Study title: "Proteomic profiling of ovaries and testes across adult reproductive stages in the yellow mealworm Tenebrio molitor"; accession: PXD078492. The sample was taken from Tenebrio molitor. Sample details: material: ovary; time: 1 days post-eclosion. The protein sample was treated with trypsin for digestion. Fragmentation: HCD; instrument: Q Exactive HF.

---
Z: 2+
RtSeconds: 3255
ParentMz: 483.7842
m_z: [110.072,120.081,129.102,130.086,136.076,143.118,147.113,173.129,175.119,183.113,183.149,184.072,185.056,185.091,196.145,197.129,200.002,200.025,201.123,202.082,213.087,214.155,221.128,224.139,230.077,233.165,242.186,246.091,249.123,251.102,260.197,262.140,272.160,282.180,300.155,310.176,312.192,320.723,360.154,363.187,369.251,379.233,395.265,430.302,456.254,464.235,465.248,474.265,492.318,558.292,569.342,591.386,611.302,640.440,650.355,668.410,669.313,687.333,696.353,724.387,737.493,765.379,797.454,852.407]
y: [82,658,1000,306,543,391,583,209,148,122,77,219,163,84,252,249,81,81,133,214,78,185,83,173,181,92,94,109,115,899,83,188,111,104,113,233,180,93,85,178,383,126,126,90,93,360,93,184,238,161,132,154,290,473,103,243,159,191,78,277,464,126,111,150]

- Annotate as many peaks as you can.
  - y1 +K, 147.113
- y4 +ALV, 430.302
- y6 +PI, 640.440
- y6^2, 320.723
- y7 +P, 737.493
- y7^2, 369.251
- b2 +ND, 230.077
- y1-H2O, 129.102
- y1-NH3, 130.086
- a2, 202.082
- int PIA, 282.180
- int PPIA, 379.233
- int PIAL, 395.265
- int PPIAL, 492.318
- int PPIALV, 591.386

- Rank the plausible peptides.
  NDPPIALVK - 95%
Probable second peptide in the scan: QLLFTTDK (2+), giving y2 262.140, y3 363.187, y4 464.235, y5 611.302, y6 724.387